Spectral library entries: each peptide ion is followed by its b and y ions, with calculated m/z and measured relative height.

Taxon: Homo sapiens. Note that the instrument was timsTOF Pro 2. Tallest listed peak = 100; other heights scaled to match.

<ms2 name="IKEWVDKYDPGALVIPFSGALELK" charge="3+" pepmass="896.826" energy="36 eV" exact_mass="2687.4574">
<mz>260.197 359.211 371.229 389.239 481.271 537.813 557.308 587.348 589.298 630.382 637.824 656.377 666.335 701.854 717.414 756.445 758.396 771.404 807.930 864.472 864.483 899.499 912.998 961.535 986.533 1017.051 1030.049 1062.562 1066.586 1074.619 1159.625 1173.688 1177.589 1215.141 1271.683 1286.772 1331.663 1402.700 1414.830 1515.784 1614.853</mz>
<intensity>18 24 17 22 37 20 17 25 20 22 20 20 16 27 22 23 52 9 78 91 15 32 34 100 14 12 15 4 15 31 25 17 36 12 11 20 25 14 7 2 7</intensity>
<label>"y2" "y7++" "b3" "y3" "y9++" "y10++" "b4" "y11++" "b9++" "y6" "b10++" "b5" "b11++" "b12++" "y7" "y15++" "b13++" "b6" "b14++" "b15++" "y8" "b7" "b16++" "y9" "b17++" "y19++" "b18++" "b8" "y20++" "y10" "y21++" "y11" "b9" "b22++" "b23++" "y12" "b11" "b12" "y14" "b13" "b14"</label>
</ms2>

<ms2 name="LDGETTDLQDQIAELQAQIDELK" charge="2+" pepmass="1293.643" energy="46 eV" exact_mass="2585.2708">
<mz>389.239 504.266 516.230 617.278 617.350 732.305 745.409 816.446 845.389 944.505 973.447 1057.589 1186.631 1216.533 1257.668 1329.617 1370.753 1613.838</mz>
<intensity>93 72 48 68 58 57 100 69 52 70 51 56 7 41 75 9 62 41</intensity>
<label>"y3" "y4" "b5" "b6" "y5" "b7" "y6" "y7" "b8" "y8" "b9" "y9" "y10" "b11" "y11" "b12" "y12" "y14"</label>
</ms2>

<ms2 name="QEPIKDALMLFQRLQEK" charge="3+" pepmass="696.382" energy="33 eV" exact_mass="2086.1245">
<mz>258.108 276.155 474.767 513.768 531.309 570.310 596.829 653.371 673.399 688.890 746.403 801.458 810.451 866.993 895.488 906.495 915.519 948.526 1061.610 1192.651</mz>
<intensity>47 26 46 43 33 38 46 40 32 42 46 43 44 48 15 24 100 20 56 10</intensity>
<label>"b2" "y2" "y7++" "b9++" "y8++" "b10++" "y9++" "y10++" "y5" "y11++" "y12++" "y6" "y13++" "y14++" "b8" "b15++" "y15++" "y7" "y8" "y9"</label>
</ms2>

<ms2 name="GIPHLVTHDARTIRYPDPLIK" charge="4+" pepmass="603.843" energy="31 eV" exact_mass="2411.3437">
<mz>260.197 268.166 405.224 470.334 518.309 608.358 617.377 682.413 706.394 718.425 721.928 784.444 845.477 847.970 898.494 948.029 970.510 1001.578 1004.571 1077.084</mz>
<intensity>37 45 37 100 35 9 32 12 59 26 42 28 18 33 19 19 60 34 35 44</intensity>
<label>"y2" "b3" "b4" "y4" "b5" "y10++" "b6" "y6" "b13++" "b7" "y12++" "b14++" "y7" "y14++" "y15++" "y16++" "b9" "y8" "y17++" "b19++"</label>
</ms2>

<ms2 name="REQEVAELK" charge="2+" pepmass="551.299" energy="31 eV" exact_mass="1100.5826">
<mz>260.197 286.151 389.239 460.277 543.252 559.345 642.321 713.358 842.400 945.489 955.484</mz>
<intensity>100 35 83 39 73 40 73 77 47 32 26</intensity>
<label>"y2" "b2" "y3" "y4" "b4" "y5" "b5" "b6" "b7" "y8" "b8"</label>
</ms2>

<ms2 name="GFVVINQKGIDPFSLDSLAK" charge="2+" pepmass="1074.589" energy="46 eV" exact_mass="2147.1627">
<mz>304.166 403.234 418.266 516.318 533.293 630.361 646.377 733.409 758.420 880.477 886.515 943.536 977.530 1056.620 1092.557 1171.647 1205.641 1262.663 1390.758</mz>
<intensity>78 53 65 58 74 24 47 90 100 42 26 23 74 35 29 53 49 27 8</intensity>
<label>"b3" "b4" "y4" "b5" "y5" "b6" "y6" "y7" "b7" "y8" "b8" "b9" "y9" "b10" "y10" "b11" "y11" "y12" "y13"</label>
</ms2>

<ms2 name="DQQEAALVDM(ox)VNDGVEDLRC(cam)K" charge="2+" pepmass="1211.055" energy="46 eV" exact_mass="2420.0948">
<mz>572.231 576.329 756.352 976.488 1216.551 1451.662</mz>
<intensity>39 56 100 83 6 50</intensity>
<label>"b5" "y4" "b7" "y8" "b11" "y12"</label>
</ms2>

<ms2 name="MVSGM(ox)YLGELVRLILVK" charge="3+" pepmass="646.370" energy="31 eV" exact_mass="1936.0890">
<mz>570.379 708.453 741.535 781.971 853.997 903.531 953.687 1252.835 1415.898</mz>
<intensity>48 45 68 59 100 42 19 26 28</intensity>
<label>"y10++" "y12++" "y6" "y13++" "y15++" "y16++" "y8" "y11" "y12"</label>
</ms2>